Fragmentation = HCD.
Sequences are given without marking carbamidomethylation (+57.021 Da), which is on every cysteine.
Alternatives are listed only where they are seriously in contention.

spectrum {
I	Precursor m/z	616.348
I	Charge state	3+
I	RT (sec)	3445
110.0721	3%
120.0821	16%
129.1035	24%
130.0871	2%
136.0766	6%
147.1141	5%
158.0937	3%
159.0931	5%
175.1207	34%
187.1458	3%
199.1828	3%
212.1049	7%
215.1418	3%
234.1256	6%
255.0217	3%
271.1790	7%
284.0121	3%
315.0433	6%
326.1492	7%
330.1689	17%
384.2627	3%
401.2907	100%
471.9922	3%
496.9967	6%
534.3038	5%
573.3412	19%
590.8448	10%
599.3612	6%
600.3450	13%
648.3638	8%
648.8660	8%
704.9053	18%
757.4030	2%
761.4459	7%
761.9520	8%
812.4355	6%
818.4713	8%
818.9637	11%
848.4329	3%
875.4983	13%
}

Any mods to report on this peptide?
Negative.

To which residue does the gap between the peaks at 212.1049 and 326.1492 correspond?
The match is asparagine (N): gap 114.0443, residue mass 114.0429.

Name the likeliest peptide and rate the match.
- PNNILDIVRPPESGLGR - high, 99%

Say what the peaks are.
158.09	y1-17
175.12	y1
212.10	b2
326.15	b3
534.30	y10^2+
590.84	y11^2+
648.36	y12^2+
648.87	y12^2+ 13C
704.91	y13^2+
761.45	y14^2+
761.95	y14^2+ 13C
812.44	y8
818.47	y15^2+
875.50	y16^2+

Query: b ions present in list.
b2 and b3.